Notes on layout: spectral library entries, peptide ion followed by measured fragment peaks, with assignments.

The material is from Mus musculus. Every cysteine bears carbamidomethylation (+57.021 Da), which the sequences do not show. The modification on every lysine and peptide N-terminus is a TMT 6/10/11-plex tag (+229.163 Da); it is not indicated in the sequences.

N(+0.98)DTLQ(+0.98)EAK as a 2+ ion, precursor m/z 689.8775
110.072 [797]
138.056 [156]
168.066 [64]
173.150 [117]
183.150 [49]
186.077 [52]
186.154 [105]
188.160 [46]
197.104 [59]
204.087 [129]
230.171 [999] tag ion
248.182 [65]
249.099 [54]
273.213 [88]
317.203 [51] a1
335.672 [51]
345.198 [247] b1
363.209 [40]
376.277 [507] y1
388.241 [102]
447.314 [323] y2
454.263 [67]
460.226 [684] b2
484.245 [66]
484.747 [91]
498.744 [45]
517.248 [53]
533.279 [105] a3
543.263 [41] b3-H2O
548.326 [103]
560.326 [55]
561.274 [332] b3
576.358 [221] y3
602.336 [40]
646.364 [146] a4
670.339 [155]
674.358 [224] b4
680.874 [45] parent-H2O(2+)
687.391 [42] y4-H2O
705.401 [185] y4
711.390 [72]
771.386 [75]
775.406 [111] a5
803.402 [376] b5
818.485 [96] y5
830.423 [48]
840.406 [107]
841.410 [125]
858.419 [118]
859.422 [129]
904.450 [108] a6
919.534 [170] y6
932.445 [334] b6
972.494 [41]
1003.482 [130] b7
1021.493 [73]
1034.561 [92] y7
1149.588 [65]
1205.623 [52]
1206.619 [113]
1220.626 [46]
1221.625 [75]
1223.635 [315]
1224.634 [456]
ID confidence: 0.99

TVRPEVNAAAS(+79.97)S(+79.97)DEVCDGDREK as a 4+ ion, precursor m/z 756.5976
110.072 [141]
115.087 [104]
133.044 [117] imm. C(cam)
155.082 [115]
173.129 [93]
199.108 [94]
201.124 [117]
212.104 [107]
226.119 [314]
227.103 [168]
230.171 [801] tag ion
244.130 [284]
284.140 [96]
298.140 [117]
315.167 [283]
331.214 [453]
376.277 [445] y1
383.121 [95]
392.749 [114]
406.746 [194] b5(2+)
417.239 [999] y5(2+)
429.270 [108]
429.303 [158]
430.287 [110] b2
457.262 [425]
463.309 [145]
499.305 [102]
505.320 [197] y2
513.302 [252] b7(2+)
534.823 [249]
548.821 [257] b8(2+)
554.315 [91]
554.768 [124] y7(2+)
569.362 [308] b3-NH3
570.340 [145]
584.340 [311] b9(2+)
604.303 [185] y8(2+)
619.859 [204] b10(2+)
654.370 [98] b11-H3PO4(2+)
659.818 [108] y9-H2O(2+)
668.823 [206] y9(2+)
677.344 [114]
685.373 [96]
703.356 [140] b11(2+)
703.604 [98]
707.609 [319]
707.859 [500]
708.110 [509]
712.112 [161]
712.362 [241]
712.613 [180]
746.394 [310]
760.479 [209]
795.361 [132]
795.457 [264] b5-NH3
810.915 [172]
816.445 [118] y5-NH3
830.878 [121]
833.469 [104] y5
857.530 [112]
890.767 [110]
891.102 [208]
1139.681 [90] a9
1167.671 [90] b9
ID confidence: 0.99

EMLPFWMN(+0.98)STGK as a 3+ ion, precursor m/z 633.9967
110.072 [207]
120.081 [254] imm. F
132.081 [67]
133.043 [45]
136.076 [113]
159.092 [993] imm. W
171.077 [35]
175.120 [43]
183.150 [34]
187.087 [71]
188.160 [31]
197.129 [50]
201.124 [38]
213.088 [32]
217.134 [77] ML-CO internal
230.171 [601] tag ion
231.098 [49]
233.165 [33]
245.129 [48] ML internal
247.075 [32] MN(+0.98) internal
248.181 [78]
249.124 [36]
259.093 [36]
293.183 [32]
331.218 [54] a1
359.213 [214] b1
376.276 [312] y1
416.128 [40]
431.209 [36] PFW internal
433.298 [561] y2
447.313 [42]
457.298 [31]
462.259 [89] a2
490.254 [540] b2
518.351 [42]
519.354 [45]
520.331 [58]
534.346 [211] y3
575.344 [155] a3
585.357 [69]
602.335 [48]
603.339 [999] b3
605.375 [37]
606.375 [41]
621.378 [279] y4
631.364 [47]
656.400 [36]
700.391 [202] b4
718.396 [46] y5-H2O
719.395 [98]
720.398 [165]
721.400 [165]
736.406 [292] y5
787.454 [57]
819.466 [277] a5
833.484 [32]
834.486 [49]
847.461 [589] b5
867.448 [91] y6
917.524 [54]
1005.546 [68] a6
1033.539 [35] b6
1064.576 [46]
1065.578 [59]
ID confidence: 0.99

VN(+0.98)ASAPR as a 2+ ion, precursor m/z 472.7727
112.087 [95] imm. R-NH3
113.071 [21]
115.087 [117]
116.071 [41]
132.070 [24]
140.082 [212]
158.093 [189] y1-NH3
159.077 [21] AS internal
173.150 [25]
175.120 [325] y1
175.157 [24]
185.104 [39]
186.153 [37]
187.072 [23] N(+0.98)A internal
188.160 [66]
212.104 [23]
212.140 [136]
213.124 [32]
229.130 [21]
229.167 [25]
230.152 [51]
230.171 [651] tag ion
254.162 [22] y2-H2O
255.146 [999] y2-NH3
256.093 [59] N(+0.98)AS-H2O internal
272.172 [263] y2
274.104 [41] N(+0.98)AS internal
286.141 [23]
292.667 [33]
301.244 [178] a1
326.183 [138] y3-NH3
327.131 [47]
329.239 [180] b1
343.210 [69] y3
346.266 [26]
372.281 [40]
386.261 [28]
430.242 [75] y4
444.267 [576] b2
463.768 [28] parent-H2O(2+)
483.268 [43] y5-H2O
487.309 [55] a3
501.279 [939] y5
515.304 [363] b3
572.326 [42]
574.341 [205] a4
584.326 [234] b4-H2O
599.279 [37] y6-NH3
601.330 [26]
602.336 [827] b4
616.307 [237] y6
627.368 [50]
643.364 [20]
645.378 [238] a5
655.363 [103] b5-H2O
673.374 [308] b5
691.384 [21]
715.375 [102]
769.389 [37]
770.388 [54]
772.395 [53]
786.413 [196]
787.413 [379]
790.421 [315]
ID confidence: 0.99